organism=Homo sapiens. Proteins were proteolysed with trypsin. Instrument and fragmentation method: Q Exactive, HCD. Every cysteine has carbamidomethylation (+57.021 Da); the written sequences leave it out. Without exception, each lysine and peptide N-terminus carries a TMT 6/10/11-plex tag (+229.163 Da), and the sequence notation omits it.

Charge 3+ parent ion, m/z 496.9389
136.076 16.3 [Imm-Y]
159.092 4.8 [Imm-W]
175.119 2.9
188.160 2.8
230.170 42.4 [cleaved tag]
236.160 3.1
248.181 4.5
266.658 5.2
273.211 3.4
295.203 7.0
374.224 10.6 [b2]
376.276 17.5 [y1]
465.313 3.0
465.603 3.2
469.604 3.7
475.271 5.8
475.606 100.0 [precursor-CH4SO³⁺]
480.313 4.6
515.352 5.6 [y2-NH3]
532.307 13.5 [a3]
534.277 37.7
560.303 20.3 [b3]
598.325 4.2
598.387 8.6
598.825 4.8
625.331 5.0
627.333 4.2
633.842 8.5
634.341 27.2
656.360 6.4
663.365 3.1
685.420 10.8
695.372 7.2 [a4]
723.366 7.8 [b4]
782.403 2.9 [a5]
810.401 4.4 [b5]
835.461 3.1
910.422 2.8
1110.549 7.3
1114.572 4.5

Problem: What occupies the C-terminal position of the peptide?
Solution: Lysine, K.

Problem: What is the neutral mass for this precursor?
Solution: 1487.795 Da, from (m/z − 1.00728) × 3.

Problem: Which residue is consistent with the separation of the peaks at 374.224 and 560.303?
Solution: Taking the difference yields 186.079, in agreement with tryptophan (W), residue mass 186.079.

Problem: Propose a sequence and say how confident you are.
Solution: GSWYSM(+15.99)RK
ID confidence: 99%

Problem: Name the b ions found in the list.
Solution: b2, b3, b4 and b5.

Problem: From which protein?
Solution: Fibrinogen beta chain (FGB, P02675), residues 472 to 479.

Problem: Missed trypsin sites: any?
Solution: 1; cleavage was missed after R7.

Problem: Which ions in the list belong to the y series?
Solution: y1.